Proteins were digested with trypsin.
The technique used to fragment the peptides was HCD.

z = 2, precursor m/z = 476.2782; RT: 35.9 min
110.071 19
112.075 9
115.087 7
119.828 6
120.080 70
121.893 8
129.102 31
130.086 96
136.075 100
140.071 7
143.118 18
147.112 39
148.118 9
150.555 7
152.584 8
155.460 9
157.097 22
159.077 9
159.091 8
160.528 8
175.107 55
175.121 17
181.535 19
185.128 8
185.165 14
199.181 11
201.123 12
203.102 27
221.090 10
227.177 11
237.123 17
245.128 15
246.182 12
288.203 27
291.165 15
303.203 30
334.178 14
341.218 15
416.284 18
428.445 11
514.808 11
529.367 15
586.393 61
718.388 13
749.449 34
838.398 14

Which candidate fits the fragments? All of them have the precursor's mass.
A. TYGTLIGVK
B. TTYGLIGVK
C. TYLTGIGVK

TTYGLIGVK, option B.

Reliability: almost certain, 99%
What each peak is: 129.102 = y1-H2O; 130.086 = y1-NH3; 136.075 = imm. Y; 147.112 = y1; 148.118 = y1 13C; 157.097 = internal-GV; 175.107 = a2; 199.181 = internal-LI-CO; 203.102 = b2; 221.090 = internal-YG; 227.177 = internal-LI; 246.182 = y2; 303.203 = y3; 334.178 = internal-YGL; 341.218 = internal-GLIG; 416.284 = y4; 529.367 = y5; 586.393 = y6; 749.449 = y7